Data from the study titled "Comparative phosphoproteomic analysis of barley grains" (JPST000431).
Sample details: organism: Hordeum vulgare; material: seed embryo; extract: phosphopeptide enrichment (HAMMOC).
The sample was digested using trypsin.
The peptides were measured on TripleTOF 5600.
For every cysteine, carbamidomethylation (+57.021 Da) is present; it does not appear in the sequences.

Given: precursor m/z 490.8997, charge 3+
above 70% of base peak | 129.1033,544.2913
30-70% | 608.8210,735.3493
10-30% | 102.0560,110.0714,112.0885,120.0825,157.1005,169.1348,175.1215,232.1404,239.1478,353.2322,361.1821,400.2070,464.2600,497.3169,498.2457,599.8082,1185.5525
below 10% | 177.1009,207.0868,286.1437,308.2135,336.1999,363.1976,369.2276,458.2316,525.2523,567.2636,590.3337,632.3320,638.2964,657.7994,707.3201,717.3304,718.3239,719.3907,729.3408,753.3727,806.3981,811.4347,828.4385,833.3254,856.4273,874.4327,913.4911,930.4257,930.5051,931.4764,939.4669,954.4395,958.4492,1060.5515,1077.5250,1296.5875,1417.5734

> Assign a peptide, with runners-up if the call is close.
GVEPVRPAS(ph)HEGR
How sure: very high, 99%
Not ruled out: none

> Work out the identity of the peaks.
imm. E (102.0560); imm. H (110.0714); imm. R-NH3 (112.0885); a2 (129.1033); y1 (175.1215); y2 (232.1404); b3 (286.1437); internal PVR (353.2322); y3 (361.1821); y4 (498.2457); y10-H3PO4++ (544.2913); y5-H3PO4 (567.2636); b12-H3PO4++ (599.8082); y11-H3PO4++ (608.8210); y6-H3PO4 (638.2964); y11++ (657.7994); y7-H3PO4 (735.3493); y7 (833.3254); y10 (1185.5525); b12 (1296.5875)